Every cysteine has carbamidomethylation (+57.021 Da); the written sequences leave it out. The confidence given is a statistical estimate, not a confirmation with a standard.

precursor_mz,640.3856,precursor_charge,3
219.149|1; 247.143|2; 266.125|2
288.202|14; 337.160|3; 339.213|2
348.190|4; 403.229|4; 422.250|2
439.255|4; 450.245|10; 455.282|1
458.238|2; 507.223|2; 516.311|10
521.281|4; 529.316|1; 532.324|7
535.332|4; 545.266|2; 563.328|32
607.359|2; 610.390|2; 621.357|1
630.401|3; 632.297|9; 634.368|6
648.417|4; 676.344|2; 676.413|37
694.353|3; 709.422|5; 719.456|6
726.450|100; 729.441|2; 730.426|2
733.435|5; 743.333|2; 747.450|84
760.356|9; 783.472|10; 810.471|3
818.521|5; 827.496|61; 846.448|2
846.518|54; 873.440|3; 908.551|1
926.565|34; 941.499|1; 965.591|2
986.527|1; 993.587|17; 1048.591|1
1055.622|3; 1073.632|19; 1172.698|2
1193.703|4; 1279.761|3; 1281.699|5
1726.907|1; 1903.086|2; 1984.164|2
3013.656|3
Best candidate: HQALLLAVFVTPLIDLR
Chance of being right: 99%
Chemical formula: C91H151N23O22; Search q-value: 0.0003; Measured neutral mass: 1918.135 Da; Residues whose order the peaks leave open: H1-Q2, P12-L13, L16-R17
Marked peaks: y2 288.202 | y3 403.229 | y4 516.311 | y6 726.450 | y7 827.496 | y8 926.565 | y9 1073.632 | y10 1172.698 | b2 266.125 | b3 337.160 | b4 450.245 | b5 563.328 | b6 676.413 | b7 747.450 | b8 846.518 | b9 993.587 | b11 1193.703 | y6-NH3 709.422 | y7-NH3 810.471 | y8-H2O 908.551 | y9-H2O 1055.622 | b7-H2O 729.441 | b7-NH3 730.426 | a4 422.250 | a5 535.332 | a6 648.417 | a7 719.456 | a8 818.521 | a9 965.591 | VF-CO internal 219.149 | VF internal 247.143 | FVT internal 348.190 | PLID internal 439.255 | LIDL internal 455.282

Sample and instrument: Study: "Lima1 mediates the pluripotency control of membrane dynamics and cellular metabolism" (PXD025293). The sample was prepared from Mus musculus. Conditions of this sample: treatment: proximity-dependent biotinylation of Lima1 interactors; extract: anti-biotin antibody enrichment of biotinylated peptides. enzyme=trypsin. Recorded on timsTOF Pro. Multiply charged fragments may be listed at their singly charged m/z, since the data were charge-deconvoluted.